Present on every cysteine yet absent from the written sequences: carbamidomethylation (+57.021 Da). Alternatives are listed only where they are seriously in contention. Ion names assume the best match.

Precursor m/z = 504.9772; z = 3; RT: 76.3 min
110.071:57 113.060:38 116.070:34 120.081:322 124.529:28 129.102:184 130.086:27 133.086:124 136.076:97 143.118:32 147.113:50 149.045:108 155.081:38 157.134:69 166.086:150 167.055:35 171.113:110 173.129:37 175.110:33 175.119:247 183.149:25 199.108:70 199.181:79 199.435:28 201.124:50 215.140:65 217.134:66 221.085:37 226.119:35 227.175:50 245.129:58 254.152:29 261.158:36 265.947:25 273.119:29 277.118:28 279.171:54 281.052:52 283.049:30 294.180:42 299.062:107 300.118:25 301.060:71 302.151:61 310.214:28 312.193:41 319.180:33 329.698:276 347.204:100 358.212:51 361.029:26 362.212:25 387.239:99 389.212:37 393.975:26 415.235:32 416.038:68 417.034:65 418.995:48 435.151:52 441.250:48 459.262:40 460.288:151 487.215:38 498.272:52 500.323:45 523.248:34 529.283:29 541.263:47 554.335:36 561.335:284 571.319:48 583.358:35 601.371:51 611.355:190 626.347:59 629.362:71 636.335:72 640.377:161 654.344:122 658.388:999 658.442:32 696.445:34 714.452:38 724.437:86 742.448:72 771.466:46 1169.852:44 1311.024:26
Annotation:
m/z 120.081: imm F
m/z 143.118: a2+
m/z 155.081: int. GP
m/z 171.113: b2+
m/z 175.119: y1+
m/z 199.108: int. PT
m/z 199.181: int. LI-CO
m/z 215.140: int. LT
m/z 217.134: int. PF-CO
m/z 227.175: int. LI
m/z 245.129: int. PF
m/z 261.158: int. FL
m/z 294.180: int. IPT-H2O
m/z 302.151: int. GPF
m/z 312.193: int. IPT
m/z 329.698: y6++
m/z 347.204: y3+
m/z 358.212: int. PFL
m/z 387.239: a4+
m/z 415.235: b4+
m/z 459.262: int. PFLT
m/z 460.288: y4+
m/z 561.335: y5+
m/z 601.371: a6+
m/z 611.355: b6-H2O+
m/z 629.362: b6+
m/z 640.377: y6-H2O+
m/z 658.388: y6+
m/z 714.452: a7+
m/z 724.437: b7-H2O+
m/z 742.448: b7+
m/z 771.466: y7+
Call: IGPFLTLIPTLATR
ID confidence: secure
Other possibilities: none
PTMs: none; Formula: C72H121N17O18; Theoretical neutral mass: 1511.9076 Da; Error: +1.5 ppm; Cleavages seen: 9 of 13; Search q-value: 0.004; Neutral mass: 1511.910 Da

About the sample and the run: The enzyme used for digestion was trypsin. Acquisition: HCD on Orbitrap Exploris 480.